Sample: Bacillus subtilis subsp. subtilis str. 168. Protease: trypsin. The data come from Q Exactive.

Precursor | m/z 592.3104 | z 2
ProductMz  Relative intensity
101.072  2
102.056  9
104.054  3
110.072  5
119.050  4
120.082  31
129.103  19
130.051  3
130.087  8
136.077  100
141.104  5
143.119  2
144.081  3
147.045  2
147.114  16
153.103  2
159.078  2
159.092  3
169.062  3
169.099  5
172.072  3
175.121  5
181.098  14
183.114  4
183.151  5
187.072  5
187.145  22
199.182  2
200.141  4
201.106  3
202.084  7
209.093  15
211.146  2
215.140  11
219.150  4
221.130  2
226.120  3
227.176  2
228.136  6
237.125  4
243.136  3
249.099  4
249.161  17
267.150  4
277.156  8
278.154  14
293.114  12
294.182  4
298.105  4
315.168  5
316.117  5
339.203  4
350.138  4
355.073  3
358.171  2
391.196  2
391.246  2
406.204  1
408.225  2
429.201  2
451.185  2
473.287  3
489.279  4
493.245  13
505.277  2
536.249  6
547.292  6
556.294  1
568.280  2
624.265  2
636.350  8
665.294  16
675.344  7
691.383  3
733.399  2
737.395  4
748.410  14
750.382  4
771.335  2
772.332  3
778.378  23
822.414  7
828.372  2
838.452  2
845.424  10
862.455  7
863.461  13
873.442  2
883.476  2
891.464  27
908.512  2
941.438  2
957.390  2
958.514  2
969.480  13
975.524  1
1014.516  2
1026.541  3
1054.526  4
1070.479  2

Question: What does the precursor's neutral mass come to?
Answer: Evaluating 2 × (m/z − 1.00728) gives 1182.606 Da.

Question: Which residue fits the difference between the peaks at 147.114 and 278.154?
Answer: Subtraction gives 131.040, which matches the residue mass of methionine (M) (131.040).

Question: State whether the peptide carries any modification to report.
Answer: Yes, the peptide carries cyclisation to pyroglutamate on the N-terminus.

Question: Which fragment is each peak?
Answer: 147.114 [y1+ +K], 278.154 [y2+ +M], 391.246 [y3+ +I], 505.277 [y4+ +N], 691.383 [y6+ +VS], 748.410 [y7+ +G], 862.455 [y8+ +N], 975.524 [y9+ +I], 209.093 [b2+ +(pyro)-QP], 493.245 [b5+ +ING], 129.103 [y1-H2O+], 130.087 [y1-NH3+], 845.424 [y8-NH3+], 958.514 [y9-NH3+], 181.098 [a2+], 294.182 [a3+], 101.072 [immonium Q], 104.054 [immonium M]

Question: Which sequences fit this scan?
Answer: (pyro)-QPINGVSNIMK - almost certain

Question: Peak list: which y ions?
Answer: y1, y2, y3, y4, y6, y7, y8 and y9.

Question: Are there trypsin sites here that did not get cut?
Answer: No missed sites.

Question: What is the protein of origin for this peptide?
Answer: Threonylcarbamoyladenosine tRNA methylthiotransferase MtaB (mtaB, P54462), residues 117 to 127.